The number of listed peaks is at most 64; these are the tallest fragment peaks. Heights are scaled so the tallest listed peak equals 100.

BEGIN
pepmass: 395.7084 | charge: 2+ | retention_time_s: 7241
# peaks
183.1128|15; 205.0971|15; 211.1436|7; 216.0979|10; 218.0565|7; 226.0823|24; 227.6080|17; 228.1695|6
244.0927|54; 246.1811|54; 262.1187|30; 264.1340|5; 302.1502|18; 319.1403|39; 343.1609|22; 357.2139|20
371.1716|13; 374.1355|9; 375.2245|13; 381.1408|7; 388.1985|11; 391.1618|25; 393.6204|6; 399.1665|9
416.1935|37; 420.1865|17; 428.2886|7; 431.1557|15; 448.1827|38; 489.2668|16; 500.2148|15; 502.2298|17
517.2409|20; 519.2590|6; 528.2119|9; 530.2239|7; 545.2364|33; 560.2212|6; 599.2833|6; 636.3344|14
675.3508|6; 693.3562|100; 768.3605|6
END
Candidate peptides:
  PGFNEVK, 99%
Mods: none | Molecular formula: C36H55N9O11 | Calculated mass: 789.4021 Da | Intensity explained: 77% | Backbone bonds with an ion: 5 of 6 | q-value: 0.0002 | Specificity: one end was not made by the enzyme | Residues the ladder does not order: V6-K7
What each peak is: y2 +VK at 246.1811, y3 +E at 375.2245, y4 +N at 489.2668, y5 +F at 636.3344, y6 +G at 693.3562, b3 +PGF at 302.1502, b4 +N at 416.1935, b5 +E at 545.2364, y2-H2O at 228.1695, y3-H2O at 357.2139, y6-H2O at 675.3508, b4-NH3 at 399.1665, b5-NH3 at 528.2119, a4 at 388.1985, a5 at 517.2409, GF internal at 205.0971, NE-CO internal at 216.0979, NE-H2O internal at 226.0823, NE internal at 244.0927, FN internal at 262.1187, GFN internal at 319.1403, NEV internal at 343.1609, FNE internal at 391.1618, GFNE internal at 448.1827

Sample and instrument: The sample was sourced from Chlorobaculum tepidum TLS. Sample conditions: material: whole cell lysate; time: 40 hours post incubation. Peptides were produced with trypsin as the protease. Fragmentation method: HCD.